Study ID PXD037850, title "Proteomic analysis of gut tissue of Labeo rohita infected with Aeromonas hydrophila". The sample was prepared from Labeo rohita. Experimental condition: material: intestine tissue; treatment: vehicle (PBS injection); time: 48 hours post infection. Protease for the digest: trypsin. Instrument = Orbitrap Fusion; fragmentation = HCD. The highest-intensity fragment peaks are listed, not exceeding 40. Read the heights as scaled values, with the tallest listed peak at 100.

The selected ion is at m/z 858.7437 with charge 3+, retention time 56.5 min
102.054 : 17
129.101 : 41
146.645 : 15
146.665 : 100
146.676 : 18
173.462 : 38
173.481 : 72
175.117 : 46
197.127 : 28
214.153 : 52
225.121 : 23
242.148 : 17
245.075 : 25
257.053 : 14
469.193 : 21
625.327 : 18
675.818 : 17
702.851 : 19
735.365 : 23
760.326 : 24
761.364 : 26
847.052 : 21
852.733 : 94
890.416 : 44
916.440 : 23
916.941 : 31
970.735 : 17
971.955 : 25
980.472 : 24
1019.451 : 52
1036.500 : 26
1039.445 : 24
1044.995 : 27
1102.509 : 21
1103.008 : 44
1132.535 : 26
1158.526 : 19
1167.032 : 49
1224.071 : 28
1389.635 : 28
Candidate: QLEDEQNSLKEQLEEEEEAKR (confidence 99%)
Monoisotopic mass: 2573.2093 Da
Precursor mass error: -0.0 ppm
Matched intensity: 57%
Bond coverage: 11 of 20
Source protein: Myosin-9 (ROHU_007239, A0A498MEV5)
Neutral mass: 2573.209 Da
Order taken from the database: Q1-L2, N7-K10, E11-Q12, E16-K20
Marked peaks: 852.733 is prec-H2O³⁺, 1019.451 is y8, 214.153 is a2, 1167.032 is y19²⁺, 175.117 is y1, 1103.008 is y18²⁺ iso1, 890.416 is y7, 916.941 is y15²⁺ iso1, 1389.635 is y11, 1044.995 is y17²⁺, 1132.535 is y9, 761.364 is y6, 245.075 is ED internal, 1039.445 is b9-H2O, 980.472 is y16²⁺, 225.121 is b2-NH3, 916.440 is y15²⁺, 469.193 is b4-NH3, 1102.509 is y18²⁺, 1158.526 is y19-NH3²⁺, 102.054 is imm(E), 242.148 is b2